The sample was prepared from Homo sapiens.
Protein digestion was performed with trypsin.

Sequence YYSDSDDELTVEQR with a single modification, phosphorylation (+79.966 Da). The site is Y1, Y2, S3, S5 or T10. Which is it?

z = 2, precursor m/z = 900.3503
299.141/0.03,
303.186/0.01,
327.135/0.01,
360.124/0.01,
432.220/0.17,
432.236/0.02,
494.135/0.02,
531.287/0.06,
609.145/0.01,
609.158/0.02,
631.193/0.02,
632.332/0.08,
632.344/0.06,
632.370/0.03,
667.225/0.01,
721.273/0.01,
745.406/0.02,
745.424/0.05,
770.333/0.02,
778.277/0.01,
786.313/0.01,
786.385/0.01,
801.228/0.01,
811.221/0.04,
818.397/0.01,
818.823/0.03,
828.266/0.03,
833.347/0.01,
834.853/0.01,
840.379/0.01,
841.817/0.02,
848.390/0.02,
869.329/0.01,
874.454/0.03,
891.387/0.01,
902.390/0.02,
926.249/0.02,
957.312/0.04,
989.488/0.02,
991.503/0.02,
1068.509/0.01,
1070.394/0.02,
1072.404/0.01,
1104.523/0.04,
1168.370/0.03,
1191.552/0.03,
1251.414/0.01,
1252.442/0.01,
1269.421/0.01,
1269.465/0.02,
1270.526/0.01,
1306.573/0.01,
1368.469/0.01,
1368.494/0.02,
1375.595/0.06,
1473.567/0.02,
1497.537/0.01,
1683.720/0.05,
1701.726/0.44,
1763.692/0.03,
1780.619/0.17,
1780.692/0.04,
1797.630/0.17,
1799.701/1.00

The modified site is S3, giving YYS[+79.9663]DSDDELTVEQR. Judged by b2 at 327.135 and y12 at 1473.567, the fit is to S3 and not to Y2. b2 at 327.135, y13(2+) at 818.823 and y12 at 1473.567 will fit S3 but will not fit Y1. The assignment to S3 agrees with b3 at 494.135, b4 at 609.158 and y10 at 1191.552, while the assignment to S5 does not.

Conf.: 99%
Labelled peaks: 299.141 [a2], 327.135 [b2], 432.220 [y3], 494.135 [b3], 531.287 [y4], 609.158 [b4], 632.332 [y5], 745.424 [y6], 811.221 [b6], 818.823 [y13(2+)], 828.266 [b7-H3PO4], 874.454 [y7], 926.249 [b7], 957.312 [b8-H3PO4], 989.488 [y8], 1070.394 [b9-H3PO4], 1104.523 [y9], 1168.370 [b9], 1191.552 [y10], 1251.414 [b10-H2O], 1269.421 [b10], 1270.526 [b11-H3PO4], 1306.573 [y11], 1368.494 [b11], 1375.595 [y12-H3PO4], 1473.567 [y12], 1497.537 [b12], 1799.701 [precursor]